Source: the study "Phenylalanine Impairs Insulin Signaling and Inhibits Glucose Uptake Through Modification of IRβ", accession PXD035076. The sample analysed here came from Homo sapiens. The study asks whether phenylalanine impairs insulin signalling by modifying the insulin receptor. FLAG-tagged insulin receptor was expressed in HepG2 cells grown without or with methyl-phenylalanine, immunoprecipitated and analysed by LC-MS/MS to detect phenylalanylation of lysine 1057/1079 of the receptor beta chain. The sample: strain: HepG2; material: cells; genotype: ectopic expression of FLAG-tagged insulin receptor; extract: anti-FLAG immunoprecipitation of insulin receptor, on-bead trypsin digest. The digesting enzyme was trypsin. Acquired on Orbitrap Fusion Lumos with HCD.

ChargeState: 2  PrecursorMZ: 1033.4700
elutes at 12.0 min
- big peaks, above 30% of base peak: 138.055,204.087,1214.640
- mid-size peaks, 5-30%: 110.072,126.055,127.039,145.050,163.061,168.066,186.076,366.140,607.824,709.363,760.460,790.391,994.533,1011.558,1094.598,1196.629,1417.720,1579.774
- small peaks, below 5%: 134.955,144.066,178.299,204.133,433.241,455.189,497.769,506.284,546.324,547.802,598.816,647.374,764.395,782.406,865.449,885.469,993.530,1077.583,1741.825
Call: HN(+1054.37)LTITQGK (good)
PTMs: an N-glycan of composition HexNAc2Hex4 on N2; Theoretical neutral mass: 2064.9209 Da; Precursor error: +2.2 ppm; Matched intensity: 79%; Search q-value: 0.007; Protein match: Insulin receptor (INSR, P06213); Position in protein: 444-452; Protein's organism: Homo sapiens; Precursor neutral mass: 2064.925 Da; Order not fixed by the main ion series: H1-N2, T6-Q7
What each peak is: 110.072 -> immonium H, 138.055 -> HexNAc fragment oxonium, 144.066 -> HexNAc fragment oxonium, 168.066 -> HexNAc-2H2O oxonium, 186.076 -> HexNAc-H2O oxonium, 204.087 -> HexNAc oxonium, 204.133 -> y2, 366.140 -> HexHexNAc oxonium, 433.241 -> y4, 506.284 -> Y0++, 546.324 -> y5, 607.824 -> Y1++, 647.374 -> y6, 709.363 -> Y2++, 760.460 -> y7, 790.391 -> Y3++, 865.449 -> b8, 1011.558 -> Y0, 1214.640 -> Y1, 1417.720 -> Y2, 1579.774 -> Y3, 1741.825 -> Y4